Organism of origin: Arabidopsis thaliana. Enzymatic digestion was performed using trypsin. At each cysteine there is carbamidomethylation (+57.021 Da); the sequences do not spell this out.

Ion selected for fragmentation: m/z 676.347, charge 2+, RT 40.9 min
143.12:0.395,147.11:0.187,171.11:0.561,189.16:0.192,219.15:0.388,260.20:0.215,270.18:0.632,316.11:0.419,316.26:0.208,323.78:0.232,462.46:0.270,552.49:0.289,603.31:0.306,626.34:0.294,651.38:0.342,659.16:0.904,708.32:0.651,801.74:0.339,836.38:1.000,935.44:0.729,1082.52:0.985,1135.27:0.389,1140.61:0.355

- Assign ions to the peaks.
  147.11 (y1), 260.20 (y2), 708.32 (y6), 836.38 (y7), 935.44 (y8), 1082.52 (y9), 171.11 (b2), 270.18 (b3), 143.12 (a2)

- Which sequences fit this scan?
  GLVFVQCAGCLK
Confidence in the match: high

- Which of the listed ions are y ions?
  y1, y2, y6, y7, y8 and y9.

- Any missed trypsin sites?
  No, none.

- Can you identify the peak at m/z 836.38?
  The m/z 836.38 peak is y7, meaning the last 7 residues (QCAGCLK), charge 1+.

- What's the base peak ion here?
  m/z 836.38 is due to y7, that is, the last 7 residues (QCAGCLK), charge 1+.